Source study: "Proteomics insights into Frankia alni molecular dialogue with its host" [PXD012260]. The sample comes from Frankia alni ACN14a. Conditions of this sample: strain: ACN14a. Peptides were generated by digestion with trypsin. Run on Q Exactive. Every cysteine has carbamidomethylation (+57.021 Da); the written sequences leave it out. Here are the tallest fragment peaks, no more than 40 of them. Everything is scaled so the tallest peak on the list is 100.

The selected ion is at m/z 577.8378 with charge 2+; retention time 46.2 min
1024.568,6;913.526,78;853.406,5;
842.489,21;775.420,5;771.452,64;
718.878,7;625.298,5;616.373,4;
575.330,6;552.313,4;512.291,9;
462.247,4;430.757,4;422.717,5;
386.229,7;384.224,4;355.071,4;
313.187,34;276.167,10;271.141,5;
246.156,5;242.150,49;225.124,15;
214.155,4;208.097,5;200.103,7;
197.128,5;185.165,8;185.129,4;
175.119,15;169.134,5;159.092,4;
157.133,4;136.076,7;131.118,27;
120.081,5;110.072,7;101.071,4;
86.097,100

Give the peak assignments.
175.119 (y1), 276.167 (y2), 462.247 (y3), 575.330 (y4), 771.452 (y6), 386.229 (y6^2), 842.489 (y7), 913.526 (y8), 242.150 (b2), 313.187 (b3), 384.224 (b4), 512.291 (y9-H2O^2), 225.124 (b2-NH3), 214.155 (a2), 169.134 (int PV-CO), 197.128 (int PV), 200.103 (int QA), 271.141 (int QAA), 86.097 (immonium L/I), 101.071 (immonium Q), 159.092 (immonium W)

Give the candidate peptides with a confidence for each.
  IQAAPVLWTR: 99%

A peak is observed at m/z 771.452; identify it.
Identity of m/z 771.452: y6 - the last 6 residues (PVLWTR), charge 1+.

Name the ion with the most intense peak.
Peak at m/z 86.097, assigned immonium L/I: the immonium ion of leucine or isoleucine.

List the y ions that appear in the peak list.
y1, y2, y3, y4, y6, y7 and y8.

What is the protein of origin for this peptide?
Arginine biosynthesis bifunctional protein ArgJ (argJ, Q0RFA7), residues 47 to 56.